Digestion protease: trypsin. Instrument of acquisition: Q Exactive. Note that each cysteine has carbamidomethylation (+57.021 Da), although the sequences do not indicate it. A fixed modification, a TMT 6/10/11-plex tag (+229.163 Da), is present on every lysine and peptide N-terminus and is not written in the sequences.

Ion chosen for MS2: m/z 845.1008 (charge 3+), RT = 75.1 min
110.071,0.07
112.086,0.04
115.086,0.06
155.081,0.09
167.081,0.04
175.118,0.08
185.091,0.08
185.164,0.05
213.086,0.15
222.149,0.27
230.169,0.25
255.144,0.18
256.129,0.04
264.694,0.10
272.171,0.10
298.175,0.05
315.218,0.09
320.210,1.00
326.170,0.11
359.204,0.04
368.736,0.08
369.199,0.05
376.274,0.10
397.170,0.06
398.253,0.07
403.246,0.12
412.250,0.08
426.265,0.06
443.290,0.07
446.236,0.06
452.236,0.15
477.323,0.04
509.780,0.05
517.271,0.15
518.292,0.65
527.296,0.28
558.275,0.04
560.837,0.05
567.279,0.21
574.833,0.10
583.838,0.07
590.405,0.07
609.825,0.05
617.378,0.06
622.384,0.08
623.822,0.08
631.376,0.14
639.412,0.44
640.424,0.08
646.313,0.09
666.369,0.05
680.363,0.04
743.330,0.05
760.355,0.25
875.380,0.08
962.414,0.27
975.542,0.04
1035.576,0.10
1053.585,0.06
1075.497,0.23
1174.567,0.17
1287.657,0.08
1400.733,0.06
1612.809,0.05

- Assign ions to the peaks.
  y1 (175.118) | y2 (272.171) | y3 (359.204) | y4 (446.236) | y5 (517.271) | y6 (646.313) | y7 (760.355) | y8 (875.380) | y9 (962.414) | y10 (1075.497) | y11 (1174.567) | y12 (1287.657) | y13 (1400.733) | y15 (1612.809) | b2 (443.290) | b2^2 (222.149) | b4^2 (369.199) | b8^2 (567.279) | b9^2 (623.822) | b10^2 (680.363) | y2-NH3 (255.144) | y7-NH3 (743.330) | b2-NH3 (426.265) | b4-H3PO4 (639.412) | b4-H3PO4^2 (320.210) | b5-H3PO4^2 (368.736) | b6-H3PO4^2 (412.250) | b6-H2O^2 (452.236) | b8-H3PO4 (1035.576) | b8-H3PO4^2 (518.292) | b8-H2O^2 (558.275) | b9-H3PO4^2 (574.833) | b10-H3PO4^2 (631.376) | int(PS-H2O) (167.081) | int(PS) (185.091) | int(PD) (213.086) | int(PDI) (326.170) | int(PSPD) (397.170) | immonium R-NH3 (112.086) | intact tag (230.169)

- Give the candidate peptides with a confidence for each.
  * GRLT[+79.9663]PSPDIIVLSDNEASSPR (99%)

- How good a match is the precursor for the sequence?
  Theory gives m/z 845.1002; the error is then +0.7 ppm.

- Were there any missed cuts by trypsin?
  Cleavage did not occur after R2; the total is 1.

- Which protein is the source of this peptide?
  Transcriptional repressor p66-beta (GATAD2B, Q8WXI9), residues 117 to 137.